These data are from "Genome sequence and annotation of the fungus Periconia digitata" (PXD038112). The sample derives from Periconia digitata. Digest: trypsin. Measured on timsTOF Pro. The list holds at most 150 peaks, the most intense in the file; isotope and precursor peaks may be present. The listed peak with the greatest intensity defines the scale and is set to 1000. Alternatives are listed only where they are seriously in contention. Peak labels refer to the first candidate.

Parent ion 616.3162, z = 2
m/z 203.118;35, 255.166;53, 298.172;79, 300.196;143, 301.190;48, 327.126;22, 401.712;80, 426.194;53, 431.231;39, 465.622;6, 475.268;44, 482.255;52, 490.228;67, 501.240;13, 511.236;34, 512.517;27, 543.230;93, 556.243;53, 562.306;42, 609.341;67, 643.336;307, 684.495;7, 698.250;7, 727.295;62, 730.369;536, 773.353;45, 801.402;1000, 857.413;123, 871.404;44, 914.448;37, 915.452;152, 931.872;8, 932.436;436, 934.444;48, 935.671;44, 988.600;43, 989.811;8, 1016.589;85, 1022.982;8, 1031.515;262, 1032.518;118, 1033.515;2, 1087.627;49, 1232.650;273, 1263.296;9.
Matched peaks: y6 (643.336), y7 +S (730.369), y8 +A (801.402), y9 +M (932.436), y10 +V (1031.515), b3 +SIV (300.196), b4 +M (431.231), y9-H2O (914.448), int(PND) (327.126), y10 M+1 (1032.518), y10 M+2 (1033.515)
Proposed peptide: SIVMASPNDAVK
Match confidence: 90%
Calculated monoisotopic mass: 1230.6278 Da
Precursor error: -8.1 ppm
Intensity explained: 61%
Protein match: 4-hydroxyphenylpyruvate dioxygenase (PDIGIT_LOCUS6948, A0A9W4UFD9)
Organism: Periconia digitata
Precursor neutral mass: 1230.618 Da